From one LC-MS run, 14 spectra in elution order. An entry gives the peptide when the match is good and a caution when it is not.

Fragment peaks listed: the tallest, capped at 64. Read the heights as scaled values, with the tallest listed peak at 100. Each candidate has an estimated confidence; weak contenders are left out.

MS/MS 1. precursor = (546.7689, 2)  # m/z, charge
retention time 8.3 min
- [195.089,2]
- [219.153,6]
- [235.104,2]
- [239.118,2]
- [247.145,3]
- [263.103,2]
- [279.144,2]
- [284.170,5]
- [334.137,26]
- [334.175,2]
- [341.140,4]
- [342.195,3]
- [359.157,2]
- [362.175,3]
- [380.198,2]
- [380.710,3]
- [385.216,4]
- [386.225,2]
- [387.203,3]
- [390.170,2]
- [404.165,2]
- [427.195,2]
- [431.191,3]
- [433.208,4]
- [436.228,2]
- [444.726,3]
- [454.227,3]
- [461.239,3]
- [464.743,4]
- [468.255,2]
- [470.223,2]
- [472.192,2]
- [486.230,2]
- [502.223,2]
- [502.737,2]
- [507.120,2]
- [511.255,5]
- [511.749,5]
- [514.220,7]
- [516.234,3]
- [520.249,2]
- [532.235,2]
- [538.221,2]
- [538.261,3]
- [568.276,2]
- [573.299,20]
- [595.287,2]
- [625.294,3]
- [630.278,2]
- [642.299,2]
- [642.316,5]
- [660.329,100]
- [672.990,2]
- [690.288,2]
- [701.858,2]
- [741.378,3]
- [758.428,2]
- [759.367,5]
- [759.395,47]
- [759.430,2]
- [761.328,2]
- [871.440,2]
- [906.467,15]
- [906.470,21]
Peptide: ADFVSSTTHK
Conf.: firm, 99%
Modifications: none; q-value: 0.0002; From protein: Serine hydroxymethyltransferase (glyA, B2UM06); Position in protein: 366-375; Protein's organism: Akkermansia muciniphila
Annotation: 660.329 = y6 | 759.395 = y7 | 334.137 = b3 | 573.299 = y5 | 906.467 = y8 | 642.316 = y6-H2O | 284.170 = y2 | 511.255 = y9++ | 385.216 = y3 | 433.208 = b4 | 741.378 = y7-H2O | 538.261 = prec-NH3++ | 247.145 = int. FV | 444.726 = y8-H2O++ | 427.195 = int. STTH | 502.223 = b5-H2O | 334.175 = int. FVS | 520.249 = b5 | 468.255 = y4-H2O | 263.103 = int. DF | 502.737 = y9-NH3++ | 380.198 = y7++

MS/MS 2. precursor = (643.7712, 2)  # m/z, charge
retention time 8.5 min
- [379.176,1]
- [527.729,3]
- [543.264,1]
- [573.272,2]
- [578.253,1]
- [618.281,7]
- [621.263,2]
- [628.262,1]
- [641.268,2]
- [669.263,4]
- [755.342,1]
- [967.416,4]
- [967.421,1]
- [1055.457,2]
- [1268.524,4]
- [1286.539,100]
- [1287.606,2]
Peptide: MTSPDHPSGSDR
Conf.: good, 90%
Modifications: none; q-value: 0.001; From protein: 3-deoxy-manno-octulosonate cytidylyltransferase (kdsB, B2ULW9); Position in protein: 74-85; Protein's organism: Akkermansia muciniphila
Annotation: 1286.539 = prec | 618.281 = y6 | 669.263 = b6 | 527.729 = y10++ | 641.268 = a6 | 578.253 = y11++ | 755.342 = y7 | 967.421 = y9

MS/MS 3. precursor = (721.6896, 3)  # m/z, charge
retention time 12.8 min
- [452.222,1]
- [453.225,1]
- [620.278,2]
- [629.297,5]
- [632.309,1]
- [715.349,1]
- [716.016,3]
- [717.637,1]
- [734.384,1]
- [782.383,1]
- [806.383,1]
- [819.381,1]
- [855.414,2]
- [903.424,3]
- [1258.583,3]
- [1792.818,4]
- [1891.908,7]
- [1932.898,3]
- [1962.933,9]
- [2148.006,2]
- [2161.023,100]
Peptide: TVAVNN[Deamidated]GPNHLHGGIQGFDSK
Conf.: speculative, 30%
Could also be: TVAVN[Deamidated]NGPNHLHGGIQGFDSK - speculative, 5%
Localization is not certain.
Annotation (first sequence): 1962.933 = y19 | 1891.908 = y18 | 1792.818 = y17 | 716.016 = prec-NH3+++ | 782.383 = y15++

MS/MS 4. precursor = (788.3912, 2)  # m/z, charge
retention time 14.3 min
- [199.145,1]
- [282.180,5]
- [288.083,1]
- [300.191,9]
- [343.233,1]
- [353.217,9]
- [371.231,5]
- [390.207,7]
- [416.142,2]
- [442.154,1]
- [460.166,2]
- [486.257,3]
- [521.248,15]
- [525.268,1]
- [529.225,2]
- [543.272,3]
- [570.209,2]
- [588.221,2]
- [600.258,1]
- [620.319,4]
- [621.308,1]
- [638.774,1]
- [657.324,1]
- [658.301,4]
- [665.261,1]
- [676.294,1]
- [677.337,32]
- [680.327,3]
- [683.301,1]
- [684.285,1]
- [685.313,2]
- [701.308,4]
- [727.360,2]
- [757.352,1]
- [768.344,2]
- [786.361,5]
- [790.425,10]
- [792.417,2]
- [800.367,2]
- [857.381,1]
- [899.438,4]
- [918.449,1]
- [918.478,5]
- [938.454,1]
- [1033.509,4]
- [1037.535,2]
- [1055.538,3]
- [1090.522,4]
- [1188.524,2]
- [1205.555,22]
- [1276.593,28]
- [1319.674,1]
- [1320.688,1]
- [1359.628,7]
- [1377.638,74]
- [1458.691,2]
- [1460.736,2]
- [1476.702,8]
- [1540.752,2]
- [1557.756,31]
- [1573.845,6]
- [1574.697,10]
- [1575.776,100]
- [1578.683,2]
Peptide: VVTAN[Deamidated]GDQLGVMNTR
Conf.: firm, 99%
Modifications: deamidation on N5; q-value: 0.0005; From protein: Translation initiation factor IF-3 (infC, B2UMJ5); Position in protein: 34-48; Protein's organism: Akkermansia muciniphila
Annotation: 1575.776 = prec | 1377.638 = y13 | 677.337 = y6 | 1276.593 = y12 | 1205.555 = y11 | 521.248 = y4 | 790.425 = y7 | 353.217 = b4-H2O | 300.191 = b3 | 1476.702 = y14 | 1359.628 = y13-H2O | 390.207 = y3 | 918.478 = y8 | 282.180 = b3-H2O | 786.361 = b8 | 371.231 = b4 | 620.319 = y5 | 1033.509 = y9 | 658.301 = b7 | 899.438 = b9 | 1090.522 = y10 | 680.327 = y13-H2O++ | 543.272 = b6 | 1055.538 = b11 | 486.257 = b5 | 768.344 = b8-H2O | 1188.524 = y11-NH3 | 1037.535 = b11-H2O | 1458.691 = y14-H2O | 416.142 = int. N[Deamidated]GDQ | 199.145 = b2 | 525.268 = b6-H2O | 938.454 = b10-H2O | 343.233 = a4 | 288.083 = int. N[Deamidated]GD

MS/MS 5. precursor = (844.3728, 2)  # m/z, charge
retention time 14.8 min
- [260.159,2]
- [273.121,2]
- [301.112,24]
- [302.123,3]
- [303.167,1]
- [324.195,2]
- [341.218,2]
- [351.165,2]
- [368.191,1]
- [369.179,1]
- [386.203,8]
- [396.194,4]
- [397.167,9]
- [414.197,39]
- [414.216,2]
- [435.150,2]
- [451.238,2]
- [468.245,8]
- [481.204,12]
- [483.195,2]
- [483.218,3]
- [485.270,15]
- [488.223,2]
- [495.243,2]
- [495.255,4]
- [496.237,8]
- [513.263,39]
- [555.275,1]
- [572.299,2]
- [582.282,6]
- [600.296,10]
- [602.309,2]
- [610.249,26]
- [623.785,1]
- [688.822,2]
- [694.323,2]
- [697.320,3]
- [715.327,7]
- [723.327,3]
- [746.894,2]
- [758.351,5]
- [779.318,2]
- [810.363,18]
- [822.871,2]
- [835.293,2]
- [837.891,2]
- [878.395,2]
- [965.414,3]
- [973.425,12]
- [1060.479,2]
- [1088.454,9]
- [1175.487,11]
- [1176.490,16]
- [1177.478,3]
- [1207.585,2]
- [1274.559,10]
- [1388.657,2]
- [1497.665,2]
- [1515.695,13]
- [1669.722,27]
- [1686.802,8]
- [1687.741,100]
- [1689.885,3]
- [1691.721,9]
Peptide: N[Deamidated]GQLVSDYSIEC[Carbamidomethyl]SSK
Conf.: good, 95%
Modifications: deamidation on N1 and carbamidomethylation on C12; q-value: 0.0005; From protein: Uncharacterized protein (Amuc_1144, B2UR85); Position in protein: 142-156; Protein's organism: Akkermansia muciniphila
Annotation: 1687.741 = prec | 414.197 = b4 | 513.263 = b5 | 610.249 = y5 | 301.112 = b3 | 810.363 = y7 | 1176.490 = y10 13C | 485.270 = a5 | 1515.695 = y13 | 973.425 = y8 | 481.204 = y4 | 1175.487 = y10 | 1274.559 = y11 | 600.296 = b6 | 397.167 = b4-NH3 | 1088.454 = y9 | 386.203 = a4 | 496.237 = b5-NH3 | 715.327 = b7 | 582.282 = b6-H2O | 758.351 = y13++ | 495.255 = b5-H2O | 723.327 = y6 | 965.414 = b9 | 697.320 = b7-H2O | 878.395 = b8 | 1497.665 = y13-H2O | 572.299 = a6 | 341.218 = int. QLV | 273.121 = a3 | 694.323 = y12++ | 1060.479 = b10-H2O | 303.167 = y3-H2O

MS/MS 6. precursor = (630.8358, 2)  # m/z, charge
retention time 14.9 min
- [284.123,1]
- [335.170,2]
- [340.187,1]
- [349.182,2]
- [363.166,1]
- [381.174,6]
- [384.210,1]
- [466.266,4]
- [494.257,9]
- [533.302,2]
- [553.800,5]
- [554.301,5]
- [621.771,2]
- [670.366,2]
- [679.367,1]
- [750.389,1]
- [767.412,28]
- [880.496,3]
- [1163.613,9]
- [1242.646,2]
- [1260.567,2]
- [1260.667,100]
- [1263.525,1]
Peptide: PGPEIPHAISSR
Conf.: firm, 99%
Modifications: none; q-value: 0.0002; From protein: Glutamine amidotransferase class-II (Amuc_0458, B2UNI4); Position in protein: 208-219; Protein's organism: Akkermansia muciniphila
Annotation: 1260.667 = prec | 767.412 = y7 | 1163.613 = y11 | 494.257 = b5 | 381.174 = b4 | 554.301 = y10++ 13C | 553.800 = y10++ | 466.266 = a5 | 880.496 = y8 | 533.302 = y5 | 670.366 = y6 | 349.182 = y3 | 340.187 = int. PEI | 750.389 = y7-NH3 | 384.210 = y7++ | 363.166 = b4-H2O | 284.123 = int. GPE

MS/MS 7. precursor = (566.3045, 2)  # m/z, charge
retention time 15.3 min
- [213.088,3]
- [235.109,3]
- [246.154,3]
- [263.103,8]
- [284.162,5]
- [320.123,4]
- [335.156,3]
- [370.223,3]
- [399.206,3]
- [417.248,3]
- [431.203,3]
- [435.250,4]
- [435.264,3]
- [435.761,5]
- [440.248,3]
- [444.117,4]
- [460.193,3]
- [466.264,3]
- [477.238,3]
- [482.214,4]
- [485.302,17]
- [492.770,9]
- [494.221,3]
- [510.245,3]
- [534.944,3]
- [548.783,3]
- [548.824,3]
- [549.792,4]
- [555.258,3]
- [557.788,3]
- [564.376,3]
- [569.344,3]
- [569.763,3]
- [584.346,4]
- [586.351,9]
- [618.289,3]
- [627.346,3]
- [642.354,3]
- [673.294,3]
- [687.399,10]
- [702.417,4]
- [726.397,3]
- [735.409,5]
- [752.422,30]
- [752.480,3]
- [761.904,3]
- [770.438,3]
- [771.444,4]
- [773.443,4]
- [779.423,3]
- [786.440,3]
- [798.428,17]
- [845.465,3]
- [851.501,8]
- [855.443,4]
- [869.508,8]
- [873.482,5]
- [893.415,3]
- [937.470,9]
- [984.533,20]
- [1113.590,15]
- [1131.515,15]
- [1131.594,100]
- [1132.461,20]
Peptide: FDVT[Dehydrated]TTPAGLK
Conf.: good, 85%
Modifications: dehydration on T4; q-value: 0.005; From protein: Lysine--tRNA ligase (lysS, B2UQ97); Position in protein: 39-49; Protein's organism: Akkermansia muciniphila
Annotation: 1131.594 = prec | 752.422 = y8-H2O | 984.533 = y10 | 485.302 = y5 | 687.399 = y7 | 492.770 = y10++ | 586.351 = y6 | 263.103 = b2 | 851.501 = y9-H2O | 869.508 = y9 | 435.264 = y9++ | 557.788 = prec-NH3++ | 235.109 = a2 | 770.438 = y8

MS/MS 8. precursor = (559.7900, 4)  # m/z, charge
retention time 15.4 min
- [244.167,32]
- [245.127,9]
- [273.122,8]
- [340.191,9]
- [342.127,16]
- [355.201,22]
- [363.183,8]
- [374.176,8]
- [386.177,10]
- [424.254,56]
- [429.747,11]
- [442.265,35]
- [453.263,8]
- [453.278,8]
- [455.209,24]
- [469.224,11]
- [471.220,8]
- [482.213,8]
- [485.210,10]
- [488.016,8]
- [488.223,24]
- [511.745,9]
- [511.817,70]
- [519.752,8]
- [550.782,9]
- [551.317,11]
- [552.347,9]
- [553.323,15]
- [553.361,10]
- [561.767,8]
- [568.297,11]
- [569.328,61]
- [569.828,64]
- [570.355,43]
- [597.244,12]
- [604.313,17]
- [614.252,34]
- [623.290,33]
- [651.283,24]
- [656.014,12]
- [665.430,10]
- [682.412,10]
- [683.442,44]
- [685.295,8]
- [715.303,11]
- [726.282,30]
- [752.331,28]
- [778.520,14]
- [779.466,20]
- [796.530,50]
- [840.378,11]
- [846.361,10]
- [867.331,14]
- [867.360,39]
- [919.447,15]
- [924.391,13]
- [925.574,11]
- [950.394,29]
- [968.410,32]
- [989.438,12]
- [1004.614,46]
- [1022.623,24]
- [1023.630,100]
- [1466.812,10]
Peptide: EAAPHYTDTIDPELIKPTPK
Conf.: good, 90%
Modifications: none; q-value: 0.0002; From protein: Catalase (Amuc_2070, B2UPA8); Position in protein: 20-39; Protein's organism: Akkermansia muciniphila
Annotation: 511.817 = y9++ | 569.828 = y10++ 13C | 569.328 = y10++ | 424.254 = y4-H2O | 796.530 = y7 | 1004.614 = y9-H2O | 683.442 = y6 | 570.355 = y5 | 867.360 = b8-H2O | 442.265 = y4 | 614.252 = int. PHYTD | 244.167 = y2 | 968.410 = b9-H2O | 752.331 = b7-H2O | 488.223 = b5-H2O | 1022.623 = y9 | 651.283 = b6-H2O | 342.127 = int. DPE | 778.520 = y7-H2O | 715.303 = int. PHYTDT | 925.574 = y8 | 1466.812 = y13 | 665.430 = y6-H2O | 552.347 = y5-H2O

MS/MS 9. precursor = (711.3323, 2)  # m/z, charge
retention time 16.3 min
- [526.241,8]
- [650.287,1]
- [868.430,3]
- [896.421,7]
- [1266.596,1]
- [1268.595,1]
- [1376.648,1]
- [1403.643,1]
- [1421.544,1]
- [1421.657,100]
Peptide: RDGYGTFVPC[Carbamidomethyl]LH
Conf.: good, 90%
Modifications: carbamidomethylation on C10; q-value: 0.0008; From protein: Phosphoenolpyruvate carboxykinase [GTP] (pckG, B2URF0); Position in protein: 171-182; Protein's organism: Akkermansia muciniphila
Annotation: 1421.657 = prec | 526.241 = y4 | 896.421 = b8 | 868.430 = a8 | 1266.596 = b11 | 650.287 = b6

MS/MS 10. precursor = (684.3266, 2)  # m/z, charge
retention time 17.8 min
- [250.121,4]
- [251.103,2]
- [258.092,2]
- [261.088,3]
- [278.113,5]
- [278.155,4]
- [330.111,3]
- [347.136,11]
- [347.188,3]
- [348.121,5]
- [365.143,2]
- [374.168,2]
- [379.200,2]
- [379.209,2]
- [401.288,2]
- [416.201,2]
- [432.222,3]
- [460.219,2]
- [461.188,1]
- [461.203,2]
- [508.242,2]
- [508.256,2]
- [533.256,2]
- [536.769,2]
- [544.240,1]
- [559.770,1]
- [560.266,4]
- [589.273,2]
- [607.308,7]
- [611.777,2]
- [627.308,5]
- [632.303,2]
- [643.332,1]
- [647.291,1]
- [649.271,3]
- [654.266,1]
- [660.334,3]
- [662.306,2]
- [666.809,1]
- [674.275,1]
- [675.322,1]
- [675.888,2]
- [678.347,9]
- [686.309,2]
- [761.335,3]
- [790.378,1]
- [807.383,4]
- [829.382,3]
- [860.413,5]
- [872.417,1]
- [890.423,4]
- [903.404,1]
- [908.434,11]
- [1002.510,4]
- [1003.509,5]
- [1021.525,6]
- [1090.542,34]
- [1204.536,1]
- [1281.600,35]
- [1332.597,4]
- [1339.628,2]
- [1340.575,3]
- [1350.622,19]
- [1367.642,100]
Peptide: NYSIT[Dehydrated]EAVETMK
Conf.: good, 85%
Modifications: dehydration on T5; From protein: Large ribosomal subunit protein uL1 (rplA, B2UQY5); Position in protein: 21-32; Protein's organism: Akkermansia muciniphila
Annotation: 1367.642 = prec | 1090.542 = y10 | 347.136 = b3-H2O | 678.347 = y6 | 607.308 = y5 | 860.413 = b8 | 1003.509 = y9 | 627.308 = y11++ | 348.121 = b3-NH3 | 278.113 = b2 | 278.155 = y2 | 890.423 = y8 | 807.383 = y7 | 250.121 = a2 | 761.335 = b7 | 660.334 = y6-H2O | 261.088 = b2-NH3 | 508.242 = y4 | 536.769 = y10-H2O++ | 379.200 = y3 | 461.203 = b4-NH3 | 365.143 = b3 | 460.219 = b4-H2O | 544.240 = b5-NH3 | 872.417 = y8-H2O | 675.322 = prec-H2O++

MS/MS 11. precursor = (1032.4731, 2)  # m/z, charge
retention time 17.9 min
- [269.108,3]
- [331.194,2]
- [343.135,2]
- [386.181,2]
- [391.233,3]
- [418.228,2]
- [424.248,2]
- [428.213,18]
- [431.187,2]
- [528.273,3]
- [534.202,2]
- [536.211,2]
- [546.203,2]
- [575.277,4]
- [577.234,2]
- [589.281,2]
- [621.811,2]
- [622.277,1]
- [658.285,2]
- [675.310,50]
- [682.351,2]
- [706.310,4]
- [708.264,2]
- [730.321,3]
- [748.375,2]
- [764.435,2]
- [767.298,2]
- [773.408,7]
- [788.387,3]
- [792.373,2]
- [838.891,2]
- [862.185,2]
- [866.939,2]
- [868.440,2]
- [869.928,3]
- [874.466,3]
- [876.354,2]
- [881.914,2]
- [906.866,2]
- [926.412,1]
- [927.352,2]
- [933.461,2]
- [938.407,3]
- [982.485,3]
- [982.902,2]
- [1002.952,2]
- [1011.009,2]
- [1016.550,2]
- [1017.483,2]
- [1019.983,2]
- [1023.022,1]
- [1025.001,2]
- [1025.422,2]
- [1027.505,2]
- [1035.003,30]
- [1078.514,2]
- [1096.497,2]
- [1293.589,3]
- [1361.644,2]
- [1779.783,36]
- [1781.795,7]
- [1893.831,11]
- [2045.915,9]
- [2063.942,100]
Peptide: AVNPEW[Dioxidation]M[Oxidation]IDTALPC[Carbamidomethyl]SPSK
Conf.: tentative, 40%
Annotation: 2063.942 = prec | 675.310 = y6 | 1779.783 = y15 | 1893.831 = y16 | 788.387 = y7 | 938.407 = y16-H2O++ | 658.285 = y6-NH3 | 876.354 = b7 | 418.228 = y4 | 331.194 = y3

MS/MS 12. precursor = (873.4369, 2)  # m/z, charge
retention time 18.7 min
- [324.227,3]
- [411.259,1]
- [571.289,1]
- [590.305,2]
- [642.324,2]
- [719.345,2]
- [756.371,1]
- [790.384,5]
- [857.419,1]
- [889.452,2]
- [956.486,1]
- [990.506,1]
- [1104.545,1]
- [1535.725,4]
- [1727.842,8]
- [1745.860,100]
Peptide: PIISC[Carbamidomethyl]ANTVAENMGIR
Conf.: firm, 99%
Modifications: carbamidomethylation on C5; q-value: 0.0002; From protein: Ferredoxin (Amuc_1611, B2ULY7); Position in protein: 79-94; Protein's organism: Akkermansia muciniphila
Annotation: 1745.860 = prec | 790.384 = y7 | 1535.725 = y14 | 324.227 = b3 | 719.345 = y6 | 889.452 = y8 | 642.324 = b6 | 590.305 = y5 | 990.506 = y9 | 857.419 = b8 | 956.486 = b9 | 571.289 = b5 | 411.259 = b4 | 756.371 = b7 | 1104.545 = y10

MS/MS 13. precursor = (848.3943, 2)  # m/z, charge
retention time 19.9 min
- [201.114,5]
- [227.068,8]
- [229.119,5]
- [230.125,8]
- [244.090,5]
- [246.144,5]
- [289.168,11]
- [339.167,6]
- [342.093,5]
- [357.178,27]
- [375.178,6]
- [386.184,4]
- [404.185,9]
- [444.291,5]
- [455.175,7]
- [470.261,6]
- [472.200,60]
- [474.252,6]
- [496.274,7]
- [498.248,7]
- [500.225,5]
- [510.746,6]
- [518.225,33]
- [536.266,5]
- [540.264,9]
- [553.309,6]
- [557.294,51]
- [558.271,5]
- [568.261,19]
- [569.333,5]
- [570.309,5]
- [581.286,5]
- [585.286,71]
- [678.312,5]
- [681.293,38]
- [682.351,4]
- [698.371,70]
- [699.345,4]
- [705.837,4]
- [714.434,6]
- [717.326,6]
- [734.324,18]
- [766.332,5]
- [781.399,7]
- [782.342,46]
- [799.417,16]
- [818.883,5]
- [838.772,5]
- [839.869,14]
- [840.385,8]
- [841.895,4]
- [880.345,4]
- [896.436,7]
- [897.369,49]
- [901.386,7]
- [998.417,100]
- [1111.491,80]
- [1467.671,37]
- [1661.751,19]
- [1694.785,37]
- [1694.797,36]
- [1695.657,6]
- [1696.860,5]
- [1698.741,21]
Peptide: DLQDLLTDTYNNN[Deamidated]R
Conf.: tentative, 40%
Could also be: DLQDLLTDTYNN[Deamidated]NR - tentative, 40%; DLQDLLTDTYN[Deamidated]NNR - speculative, 15%
Localization is not certain.
From protein: RND efflux system, outer membrane lipoprotein, NodT family (Amuc_2043, B2UP82); Position in protein: 62-75; Protein's organism: Akkermansia muciniphila
Annotation (first sequence): 998.417 = y8 | 1111.491 = y9 | 585.286 = b5 | 698.371 = b6 | 472.200 = b4 | 557.294 = a5 | 897.369 = y7 | 782.342 = y6 | 681.293 = y5 | 1467.671 = y12 | 518.225 = y4 | 357.178 = b3 | 568.261 = b5-NH3 | 799.417 = b7 | 839.869 = prec-NH3++ | 404.185 = y3 | 781.399 = b7-H2O | 455.175 = b4-NH3 | 896.436 = b8-H2O | 470.261 = int. LQDL | 339.167 = b3-H2O | 244.090 = int. QD | 229.119 = b2 | 880.345 = y7-NH3

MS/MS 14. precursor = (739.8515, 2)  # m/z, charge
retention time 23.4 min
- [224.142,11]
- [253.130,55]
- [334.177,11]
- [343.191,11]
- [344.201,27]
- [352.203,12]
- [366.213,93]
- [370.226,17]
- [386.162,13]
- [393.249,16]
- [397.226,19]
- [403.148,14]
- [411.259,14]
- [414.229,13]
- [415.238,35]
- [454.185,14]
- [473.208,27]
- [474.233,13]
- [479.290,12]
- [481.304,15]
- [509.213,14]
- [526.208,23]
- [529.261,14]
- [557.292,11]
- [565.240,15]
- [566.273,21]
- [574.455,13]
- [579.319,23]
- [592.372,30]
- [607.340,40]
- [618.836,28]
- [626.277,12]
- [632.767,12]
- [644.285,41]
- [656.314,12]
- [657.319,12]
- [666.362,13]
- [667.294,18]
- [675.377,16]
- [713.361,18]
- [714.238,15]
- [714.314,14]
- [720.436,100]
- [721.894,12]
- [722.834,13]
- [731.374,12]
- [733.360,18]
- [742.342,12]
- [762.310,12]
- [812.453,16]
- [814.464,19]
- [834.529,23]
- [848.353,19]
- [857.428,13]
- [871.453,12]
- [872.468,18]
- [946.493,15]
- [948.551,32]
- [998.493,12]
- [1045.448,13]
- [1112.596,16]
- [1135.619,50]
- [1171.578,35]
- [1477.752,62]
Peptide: LGYAC[Carbamidomethyl]GPEPLISAM
Conf.: fair, 80%
Annotation: 1171.578 = b11 | 848.353 = b8 | 565.240 = b5 | 857.428 = y8 | 334.177 = b3

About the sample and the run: The sample analysed here came from Akkermansia muciniphila ATCC BAA-835. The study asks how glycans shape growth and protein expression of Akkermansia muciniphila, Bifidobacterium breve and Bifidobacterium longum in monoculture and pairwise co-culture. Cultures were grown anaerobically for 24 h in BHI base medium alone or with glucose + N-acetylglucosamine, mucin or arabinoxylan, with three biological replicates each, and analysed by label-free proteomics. Recorded for this sample: strain: ATCC BAA-835; treatment: monoculture; medium: BHI base medium; material: cell pellet; time: 24 h. Proteolysis was carried out with trypsin. For these measurements the instrument was timsTOF Pro.